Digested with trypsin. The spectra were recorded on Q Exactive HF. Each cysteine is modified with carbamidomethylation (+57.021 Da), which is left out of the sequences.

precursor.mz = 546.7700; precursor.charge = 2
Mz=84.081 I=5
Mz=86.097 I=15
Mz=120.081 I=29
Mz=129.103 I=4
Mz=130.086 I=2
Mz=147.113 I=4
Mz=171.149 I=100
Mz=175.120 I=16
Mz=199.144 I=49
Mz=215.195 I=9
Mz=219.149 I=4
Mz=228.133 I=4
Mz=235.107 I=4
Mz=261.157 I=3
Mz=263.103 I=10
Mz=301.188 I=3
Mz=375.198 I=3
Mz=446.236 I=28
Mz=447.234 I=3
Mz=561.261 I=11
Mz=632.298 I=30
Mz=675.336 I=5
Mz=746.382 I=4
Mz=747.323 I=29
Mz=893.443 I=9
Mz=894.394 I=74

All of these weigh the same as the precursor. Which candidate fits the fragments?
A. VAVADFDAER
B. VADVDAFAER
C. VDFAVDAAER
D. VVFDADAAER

D, peptide VVFDADAAER.

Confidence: confident, 99%
Ion assignments: imm(F) = 120.081 | a2 = 171.149 | y1 = 175.120 | b2 = 199.144 | internal FD-CO = 235.107 | internal FD = 263.103 | y3 = 375.198 | y4 = 446.236 | y5 = 561.261 | y6 = 632.298 | y7 = 747.323 | y8 = 894.394